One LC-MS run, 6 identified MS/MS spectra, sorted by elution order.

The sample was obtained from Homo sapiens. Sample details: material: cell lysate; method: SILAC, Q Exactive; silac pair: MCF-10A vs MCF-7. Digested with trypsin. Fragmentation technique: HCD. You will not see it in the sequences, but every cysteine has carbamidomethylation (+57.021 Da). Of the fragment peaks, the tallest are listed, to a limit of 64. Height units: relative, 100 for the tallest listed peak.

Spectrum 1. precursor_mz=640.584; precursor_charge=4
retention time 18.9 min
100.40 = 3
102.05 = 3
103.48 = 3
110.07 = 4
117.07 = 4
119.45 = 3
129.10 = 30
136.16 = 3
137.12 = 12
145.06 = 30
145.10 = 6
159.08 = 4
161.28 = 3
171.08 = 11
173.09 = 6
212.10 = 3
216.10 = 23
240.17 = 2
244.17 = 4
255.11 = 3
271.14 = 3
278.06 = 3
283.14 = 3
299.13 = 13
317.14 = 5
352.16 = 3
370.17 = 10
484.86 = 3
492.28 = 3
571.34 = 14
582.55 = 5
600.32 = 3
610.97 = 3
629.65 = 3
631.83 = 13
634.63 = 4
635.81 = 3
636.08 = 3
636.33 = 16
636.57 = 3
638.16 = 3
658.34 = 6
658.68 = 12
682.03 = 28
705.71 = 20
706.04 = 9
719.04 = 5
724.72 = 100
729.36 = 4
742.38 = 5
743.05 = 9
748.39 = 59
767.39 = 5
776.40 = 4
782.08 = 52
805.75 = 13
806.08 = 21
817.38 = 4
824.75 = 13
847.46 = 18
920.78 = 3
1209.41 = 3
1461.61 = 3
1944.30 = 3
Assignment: SGATAGAAGGRGKGAYQDRDKPAQIR, 90%
Modified residues: none; Calculated mass: 2558.3062 Da
Ions assigned: a2 at 117.07; b2 at 145.06; internal AT-28 at 145.10; internal AT at 173.09; b3 at 216.10; internal AGAA at 271.14; b4-18 at 299.13; b4 at 317.14; b5-18 at 370.17; y8^2+ at 492.28; p-18^4+ at 636.08; p-17^4+ at 636.33; p-17^4+ M+1 at 636.57; y18^3+ at 658.34; y18^3+ M+1 at 658.68; y19^3+ at 682.03; y20^3+ at 705.71; y21^3+ at 724.72; y22^3+ at 748.39; y23^3+ at 782.08; y24^3+ at 805.75; y24^3+ M+1 at 806.08; y25^3+ at 824.75

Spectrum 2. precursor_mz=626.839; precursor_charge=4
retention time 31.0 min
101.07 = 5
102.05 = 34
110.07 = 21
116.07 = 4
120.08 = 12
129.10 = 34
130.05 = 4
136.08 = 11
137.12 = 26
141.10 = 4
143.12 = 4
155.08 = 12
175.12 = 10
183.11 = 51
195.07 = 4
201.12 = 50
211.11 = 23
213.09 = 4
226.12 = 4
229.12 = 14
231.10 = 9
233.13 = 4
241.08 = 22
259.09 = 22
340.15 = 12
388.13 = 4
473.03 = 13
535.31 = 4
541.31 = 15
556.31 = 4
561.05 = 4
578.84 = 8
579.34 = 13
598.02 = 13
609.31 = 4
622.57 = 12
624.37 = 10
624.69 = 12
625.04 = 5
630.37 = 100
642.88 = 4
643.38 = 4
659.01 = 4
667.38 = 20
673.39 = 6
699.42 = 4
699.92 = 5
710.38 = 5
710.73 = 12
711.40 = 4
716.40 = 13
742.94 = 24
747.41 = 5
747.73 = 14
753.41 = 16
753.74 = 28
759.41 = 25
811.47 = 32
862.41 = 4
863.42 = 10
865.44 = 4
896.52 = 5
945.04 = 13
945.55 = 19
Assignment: EVEEEPGIHSLKHNKRVLFSR, 99%
Modified residues: none; Calculated mass: 2503.3296 Da
Ions assigned: a1 at 102.05; imm H at 110.07; imm F at 120.08; internal PG at 155.08; y1 at 175.12; a2 at 201.12; b2-18 at 211.11; b2 at 229.12; internal EE-28 at 231.10; internal EE-18 at 241.08; internal EE at 259.09; b3-18 at 340.15; internal EEE at 388.13; y13^3+ at 541.31; y9^2+ at 578.84; y15^3+ at 598.02; y16^3+ at 630.37; y10^2+ at 642.88; y10^2+ M+1 at 643.38; y18^3+ at 716.40; y12^2+ at 742.94; y19^3+ at 759.41; y13^2+ at 811.47; y15^2+ at 896.52; y16^2+ at 945.04; y16^2+ M+1 at 945.55

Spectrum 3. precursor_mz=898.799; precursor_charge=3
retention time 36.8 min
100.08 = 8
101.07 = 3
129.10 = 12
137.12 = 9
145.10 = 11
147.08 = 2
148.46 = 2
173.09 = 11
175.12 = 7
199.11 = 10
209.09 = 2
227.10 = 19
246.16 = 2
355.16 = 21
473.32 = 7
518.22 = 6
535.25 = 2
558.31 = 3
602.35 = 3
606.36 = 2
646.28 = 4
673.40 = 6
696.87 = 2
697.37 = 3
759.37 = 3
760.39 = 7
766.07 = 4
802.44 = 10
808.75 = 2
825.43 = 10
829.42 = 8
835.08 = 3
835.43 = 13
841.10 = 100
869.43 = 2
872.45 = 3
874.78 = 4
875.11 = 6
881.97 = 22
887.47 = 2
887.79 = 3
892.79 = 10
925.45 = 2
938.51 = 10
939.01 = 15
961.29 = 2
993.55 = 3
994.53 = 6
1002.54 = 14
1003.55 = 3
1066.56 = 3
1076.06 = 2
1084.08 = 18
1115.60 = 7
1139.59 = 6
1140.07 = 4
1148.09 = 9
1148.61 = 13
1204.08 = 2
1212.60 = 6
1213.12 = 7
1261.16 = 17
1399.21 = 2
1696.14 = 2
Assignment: ATPEQYQILKENYGQKEAEKVAR picked at isotope +1, 90%
Modified residues: none; Calculated mass: 2692.3820 Da
Ions assigned: imm Q at 101.07; a2 at 145.10; b2 at 173.09; y1 at 175.12; y2 at 246.16; internal PEQ at 355.16; y4 at 473.32; internal PEQY at 518.22; internal KENY at 535.25; y10^2+ at 558.31; y5 at 602.35; internal PEQYQ at 646.28; y6 at 673.40; y12^2+ at 696.87; y12^2+ M+1 at 697.37; internal PEQYQI at 759.37; y7 at 802.44; y20^3+ at 808.75; y14^2+ at 825.43; y21^3+ at 841.10; y15^2+ at 881.97; p-17^3+ at 892.79; y16^2+ at 938.51; y16^2+ M+1 at 939.01; y17-18^2+ at 993.55; y17^2+ at 1002.54; y18^2+ at 1084.08; y10 at 1115.60; y19-17^2+ at 1139.59; y19^2+ at 1148.09; y20^2+ at 1212.60; y21^2+ at 1261.16

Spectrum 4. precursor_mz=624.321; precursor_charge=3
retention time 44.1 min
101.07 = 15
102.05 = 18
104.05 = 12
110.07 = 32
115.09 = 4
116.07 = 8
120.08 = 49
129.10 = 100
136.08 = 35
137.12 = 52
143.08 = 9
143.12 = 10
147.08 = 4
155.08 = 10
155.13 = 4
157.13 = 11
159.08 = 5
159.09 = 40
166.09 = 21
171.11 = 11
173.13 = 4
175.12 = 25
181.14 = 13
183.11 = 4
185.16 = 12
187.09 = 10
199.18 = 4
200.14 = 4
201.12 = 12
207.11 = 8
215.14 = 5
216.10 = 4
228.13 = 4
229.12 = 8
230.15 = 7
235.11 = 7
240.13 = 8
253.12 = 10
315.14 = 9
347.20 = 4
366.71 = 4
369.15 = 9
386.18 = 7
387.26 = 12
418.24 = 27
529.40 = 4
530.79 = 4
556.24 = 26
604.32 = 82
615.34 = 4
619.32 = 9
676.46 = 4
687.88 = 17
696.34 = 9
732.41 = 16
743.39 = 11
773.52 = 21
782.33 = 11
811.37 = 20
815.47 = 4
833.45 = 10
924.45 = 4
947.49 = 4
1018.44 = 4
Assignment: [Gln->pyro-Glu]-QAWQKADINTKWAATR, 99%
Modified residues: cyclisation to pyroglutamate on the N-terminus; Calculated mass: 1869.9486 Da
Ions assigned: imm Q at 101.07; a2 at 155.08; imm W at 159.09; y1 at 175.12; y3 at 347.20; y6^2+ at 366.71; b3 at 369.15; internal AWQ at 386.18; y4 at 418.24; y9^2+ at 530.79; y5 at 604.32; y12^2+ at 687.88; b6 at 696.34; y6 at 732.41; y13-17^2+ at 743.39; b7 at 811.37; y7 at 833.45; b8 at 924.45; y8 at 947.49

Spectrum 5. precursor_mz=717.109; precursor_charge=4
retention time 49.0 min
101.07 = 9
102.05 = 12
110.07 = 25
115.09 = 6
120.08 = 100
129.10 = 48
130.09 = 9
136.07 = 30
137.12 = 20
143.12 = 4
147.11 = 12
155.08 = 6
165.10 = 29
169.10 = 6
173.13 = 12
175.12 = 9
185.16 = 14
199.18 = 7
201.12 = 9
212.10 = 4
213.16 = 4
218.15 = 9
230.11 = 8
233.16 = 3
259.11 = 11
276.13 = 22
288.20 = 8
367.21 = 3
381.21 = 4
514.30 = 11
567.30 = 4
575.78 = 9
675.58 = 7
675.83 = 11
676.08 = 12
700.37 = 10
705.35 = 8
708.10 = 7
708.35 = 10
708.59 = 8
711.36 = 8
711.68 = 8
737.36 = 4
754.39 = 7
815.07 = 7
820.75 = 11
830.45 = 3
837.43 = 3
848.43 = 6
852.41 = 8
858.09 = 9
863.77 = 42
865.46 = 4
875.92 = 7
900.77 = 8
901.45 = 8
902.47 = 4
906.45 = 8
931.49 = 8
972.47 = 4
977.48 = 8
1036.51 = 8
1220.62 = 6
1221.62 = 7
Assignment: FQEAEERPKMFEELGQRLQHYAK picked at isotope +1, 85%; alternatively other, 15%
Modified residues: none; Calculated mass: 2863.4075 Da
Ions assigned: imm Q at 101.07; imm E at 102.05; imm H at 110.07; imm F at 120.08; y1-18 at 129.10; y1-17 at 130.09; imm Y at 136.07; y1 at 147.11; y2-17 at 201.12; y2 at 218.15; b2-17 at 259.11; b2 at 276.13; y3 at 381.21; y20^3+ at 820.75; y21^3+ at 863.77; y22^3+ at 906.45; y20-18^2+ at 1221.62

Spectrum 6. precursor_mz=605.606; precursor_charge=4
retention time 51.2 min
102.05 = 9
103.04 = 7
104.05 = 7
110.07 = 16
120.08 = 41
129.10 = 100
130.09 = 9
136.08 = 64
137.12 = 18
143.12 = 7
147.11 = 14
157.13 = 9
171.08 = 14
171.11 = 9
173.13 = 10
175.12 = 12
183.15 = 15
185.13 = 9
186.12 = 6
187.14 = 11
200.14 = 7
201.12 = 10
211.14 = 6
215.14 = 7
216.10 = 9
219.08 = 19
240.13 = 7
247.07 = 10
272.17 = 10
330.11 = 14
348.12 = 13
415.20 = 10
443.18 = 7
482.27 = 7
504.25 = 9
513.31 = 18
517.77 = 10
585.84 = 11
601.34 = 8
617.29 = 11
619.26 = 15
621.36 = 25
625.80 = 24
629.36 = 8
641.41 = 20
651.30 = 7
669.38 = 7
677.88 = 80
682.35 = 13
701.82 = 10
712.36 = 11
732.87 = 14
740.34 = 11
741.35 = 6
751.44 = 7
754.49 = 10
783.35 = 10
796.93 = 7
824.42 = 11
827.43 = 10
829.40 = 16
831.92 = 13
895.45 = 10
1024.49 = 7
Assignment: KLAKKYDAFLASESLIKQIPR, 90%
Modified residues: none; Calculated mass: 2418.3999 Da
Ions assigned: imm E at 102.05; imm F at 120.08; imm Y at 136.08; y1 at 175.12; y2 at 272.17; y4 at 513.31; y10^2+ at 585.84; y11^2+ at 621.36; y5 at 641.41; y12-17^2+ at 669.38; y13^2+ at 751.44; y6 at 754.49